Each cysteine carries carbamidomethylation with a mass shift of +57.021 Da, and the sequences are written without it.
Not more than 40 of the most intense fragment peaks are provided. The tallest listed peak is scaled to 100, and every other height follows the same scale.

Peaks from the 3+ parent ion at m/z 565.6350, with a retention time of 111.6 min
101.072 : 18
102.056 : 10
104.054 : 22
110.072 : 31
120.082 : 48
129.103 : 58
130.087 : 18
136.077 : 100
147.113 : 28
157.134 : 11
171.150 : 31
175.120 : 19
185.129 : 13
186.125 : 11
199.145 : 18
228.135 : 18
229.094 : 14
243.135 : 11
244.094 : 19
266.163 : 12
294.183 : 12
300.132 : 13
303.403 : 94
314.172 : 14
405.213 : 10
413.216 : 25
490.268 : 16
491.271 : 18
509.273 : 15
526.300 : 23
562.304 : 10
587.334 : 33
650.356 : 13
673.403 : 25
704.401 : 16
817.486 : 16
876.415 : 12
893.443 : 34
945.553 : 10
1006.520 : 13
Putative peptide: LANNIYINENLEFK
Match confidence: secure
Mods: none
Calculated mass: 1693.8675 Da
Precursor mass error: +9.2 ppm
Explained intensity: 56%
Protein's organism: Drosophila melanogaster
Precursor neutral mass: 1693.883 Da
Ions assigned:
  102.056 Imm-E
  120.082 Imm-F
  129.103 y1-H2O
  130.087 y1-NH3
  136.077 Imm-Y
  147.113 y1
  157.134 a2
  185.129 b2
  228.135 internal NI
  229.094 internal NN
  243.135 internal LE
  244.094 internal NE
  294.183 y2
  300.132 internal ANN
  405.213 y3-H2O
  413.216 b4
  509.273 b5-NH3
  526.300 b5
  650.356 y5
  876.415 y7-NH3
  893.443 y7
  1006.520 y8

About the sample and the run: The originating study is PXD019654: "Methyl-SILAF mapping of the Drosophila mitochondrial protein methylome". This one is from Drosophila melanogaster. Proteins were cut into peptides with trypsin. Method used for fragmentation: HCD.